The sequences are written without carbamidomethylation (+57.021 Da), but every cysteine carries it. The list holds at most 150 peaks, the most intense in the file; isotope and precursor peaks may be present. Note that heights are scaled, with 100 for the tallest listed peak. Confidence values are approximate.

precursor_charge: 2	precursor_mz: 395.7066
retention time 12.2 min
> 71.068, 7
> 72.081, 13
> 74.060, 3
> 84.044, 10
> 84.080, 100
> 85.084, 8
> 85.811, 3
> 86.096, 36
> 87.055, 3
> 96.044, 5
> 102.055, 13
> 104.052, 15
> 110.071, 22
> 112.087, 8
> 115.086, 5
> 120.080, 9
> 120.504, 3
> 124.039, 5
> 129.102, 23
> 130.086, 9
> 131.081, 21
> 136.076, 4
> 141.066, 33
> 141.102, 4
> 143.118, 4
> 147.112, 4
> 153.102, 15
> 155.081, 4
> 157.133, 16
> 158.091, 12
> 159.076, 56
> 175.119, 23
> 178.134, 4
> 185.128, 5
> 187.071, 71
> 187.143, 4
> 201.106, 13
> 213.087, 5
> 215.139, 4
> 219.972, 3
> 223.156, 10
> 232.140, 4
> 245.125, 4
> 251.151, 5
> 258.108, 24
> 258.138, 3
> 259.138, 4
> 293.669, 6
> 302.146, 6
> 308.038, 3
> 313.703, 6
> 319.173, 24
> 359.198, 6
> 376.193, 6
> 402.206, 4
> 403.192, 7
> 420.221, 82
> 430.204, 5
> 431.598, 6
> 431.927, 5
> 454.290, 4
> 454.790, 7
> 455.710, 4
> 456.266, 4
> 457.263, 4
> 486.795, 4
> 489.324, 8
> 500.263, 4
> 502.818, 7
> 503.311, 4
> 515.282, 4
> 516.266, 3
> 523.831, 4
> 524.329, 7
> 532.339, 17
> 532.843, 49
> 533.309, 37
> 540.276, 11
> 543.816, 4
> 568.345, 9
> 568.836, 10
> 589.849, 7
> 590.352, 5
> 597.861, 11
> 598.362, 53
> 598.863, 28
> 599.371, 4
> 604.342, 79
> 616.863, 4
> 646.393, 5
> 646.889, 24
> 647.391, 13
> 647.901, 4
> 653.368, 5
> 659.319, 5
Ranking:
1) GEALTGSR	99%
PTMs: none | Calculated monoisotopic mass: 789.3981 Da | Explained intensity: 39% | Species: Toxoplasma gondii
Fragment matches: T immonium 74.060; E-H2O immonium 84.044; L/I immonium 86.096; E immonium 102.055; R-NH3 immonium 112.087; y1-NH3 158.091; a2 159.076; y1 175.119; b2 187.071; y2-NH3 245.125; b3 258.108; y6-H2O^2+ 293.669; y3-NH3 302.146; y3 319.173; y4-H2O 402.206; y4-NH3 403.192; y4 420.221; y5 533.309; y6 604.342

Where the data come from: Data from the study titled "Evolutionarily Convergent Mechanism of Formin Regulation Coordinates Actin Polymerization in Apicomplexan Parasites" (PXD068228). The sample was sourced from Toxoplasma gondii ME49. Recorded for this sample: strain: ME49; extract: in-gel tryptic digest. Protein cleavage by trypsin. Instrument | Orbitrap Eclipse.